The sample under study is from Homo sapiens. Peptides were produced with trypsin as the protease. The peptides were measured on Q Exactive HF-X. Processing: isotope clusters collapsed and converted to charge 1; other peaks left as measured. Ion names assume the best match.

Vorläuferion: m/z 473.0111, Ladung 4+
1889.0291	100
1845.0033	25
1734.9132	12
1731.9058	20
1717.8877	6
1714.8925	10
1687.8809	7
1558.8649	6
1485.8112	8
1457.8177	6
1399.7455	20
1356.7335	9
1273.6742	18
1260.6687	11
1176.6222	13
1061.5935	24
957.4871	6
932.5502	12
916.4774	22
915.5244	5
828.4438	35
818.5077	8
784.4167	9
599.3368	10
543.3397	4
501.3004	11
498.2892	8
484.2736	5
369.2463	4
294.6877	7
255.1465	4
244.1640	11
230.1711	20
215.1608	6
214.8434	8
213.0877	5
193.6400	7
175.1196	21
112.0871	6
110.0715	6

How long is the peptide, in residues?
Peptide length = 12 residues.

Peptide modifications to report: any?
The answer is yes: a TMT 6/10/11-plex tag on the N-terminus and a TMT 6/10/11-plex tag on K9.

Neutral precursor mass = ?
A neutral mass of 1888.015 Da follows from (m/z − 1.00728) × 4.

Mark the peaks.
175.1196 y1 +R; 818.5077 y5; 932.5502 y6 +N; 1061.5935 y7 +E; 1176.6222 y8 +D; 1273.6742 y9 +P; 193.6400 b1^2 +(tmt)-R; 828.4438 b5; 957.4871 b6 +E; 1485.8112 b9 +NGK(tmt); 915.5244 y6-NH3; 498.2892 b2-NH3; 599.3368 b3-NH3; 1457.8177 a9; 1889.0291 prec; 112.0871 immonium R-NH3; 230.1711 intact tag

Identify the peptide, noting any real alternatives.
1) (tmt)-RETPDENGK(tmt)TQR (prob. 0.99)

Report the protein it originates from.
Lysine-specific demethylase 9 (RSBN1, Q5VWQ0), residues 234 to 245.

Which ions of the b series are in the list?
b1, b5, b6 and b9.

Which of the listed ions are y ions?
y1, y5, y6, y7, y8 and y9.